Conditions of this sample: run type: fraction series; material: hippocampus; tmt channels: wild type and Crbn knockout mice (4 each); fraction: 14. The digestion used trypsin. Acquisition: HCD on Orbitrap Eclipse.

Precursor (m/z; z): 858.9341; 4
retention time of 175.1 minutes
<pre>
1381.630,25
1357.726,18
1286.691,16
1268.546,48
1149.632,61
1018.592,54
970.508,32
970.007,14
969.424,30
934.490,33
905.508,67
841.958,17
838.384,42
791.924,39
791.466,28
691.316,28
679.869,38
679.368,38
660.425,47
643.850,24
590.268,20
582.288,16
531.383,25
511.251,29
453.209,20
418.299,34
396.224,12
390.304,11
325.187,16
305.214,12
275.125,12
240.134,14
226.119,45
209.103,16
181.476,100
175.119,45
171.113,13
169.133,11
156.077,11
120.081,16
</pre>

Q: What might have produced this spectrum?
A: [TMTpro]-LLEMNLMHAPQVADAILGNQMFTHYDR
Confidence in the match: 0.99
Other contenders: none

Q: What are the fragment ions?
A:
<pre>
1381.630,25 y11
1357.726,18 b9
1286.691,16 b8
1268.546,48 y10
1149.632,61 b7
1018.592,54 b6
970.508,32 b15^2+ iso1
970.007,14 b15^2+
969.424,30 y7
934.490,33 b14^2+
905.508,67 b5
841.958,17 none
838.384,42 y6
791.924,39 b11^2+
791.466,28 b4
691.316,28 y5
679.869,38 b9^2+ iso1
679.368,38 b9^2+
660.425,47 b3
643.850,24 b8^2+
590.268,20 y4
582.288,16 int PQVADA
531.383,25 b2
511.251,29 int PQVAD
453.209,20 y3
418.299,34 b1
396.224,12 int APQV
390.304,11 a1
325.187,16 int PQV
305.214,12 whole tag
275.125,12 none
240.134,14 none
226.119,45 int PQ
209.103,16 int HA
181.476,100 none
175.119,45 y1
171.113,13 int VA
169.133,11 none
156.077,11 none
120.081,16 immonium F
</pre>

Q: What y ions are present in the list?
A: y1, y3, y4, y5, y6, y7, y10 and y11.